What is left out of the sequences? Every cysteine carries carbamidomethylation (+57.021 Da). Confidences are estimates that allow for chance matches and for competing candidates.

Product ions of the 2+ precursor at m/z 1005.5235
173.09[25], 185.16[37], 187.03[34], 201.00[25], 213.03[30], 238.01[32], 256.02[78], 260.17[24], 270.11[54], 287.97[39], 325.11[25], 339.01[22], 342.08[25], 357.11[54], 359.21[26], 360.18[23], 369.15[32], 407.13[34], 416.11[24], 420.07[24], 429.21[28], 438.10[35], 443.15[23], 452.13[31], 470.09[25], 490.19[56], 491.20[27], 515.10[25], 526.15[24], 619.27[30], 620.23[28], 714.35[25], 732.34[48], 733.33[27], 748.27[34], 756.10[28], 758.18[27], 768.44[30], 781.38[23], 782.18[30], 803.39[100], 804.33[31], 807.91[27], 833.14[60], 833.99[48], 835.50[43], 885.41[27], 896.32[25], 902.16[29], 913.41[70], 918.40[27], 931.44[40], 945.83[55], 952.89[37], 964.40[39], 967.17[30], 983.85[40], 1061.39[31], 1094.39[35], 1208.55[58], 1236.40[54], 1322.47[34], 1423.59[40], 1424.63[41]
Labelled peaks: y(2) +IK (260.17), y(4) +TE (490.19), y(5) +E (619.27), y(6) +L (732.34), y(7) +A (803.39), y(8) +Q (931.44), y(9) +Y (1094.39), y(10) +N (1208.55), y(11) +N (1322.47), y(12) +T (1423.59), b(2) +VS (187.03), y(6)-18 (714.35), b(3)-18 (256.02), b(4)-18 (369.15), a(4) (359.21), y(6) iso1 (733.33), y(7) iso1 (804.33), y(12) iso1 (1424.63)
Sequence: VSSISLTNNYQALETEIK (high)
Chemical formula: C87H144N22O32
Calculated mass: 2009.0317 Da
Error: +0.4 ppm
Bonds covered: 11 of 17
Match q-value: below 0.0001

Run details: Taxonomy: Trichodesmium erythraeum IMS101. Recorded for this sample: strain: IMS101. Proteins were digested with trypsin. Instrument of acquisition: Orbitrap Fusion. MS2 resolution: low (0.5 m/z tolerance).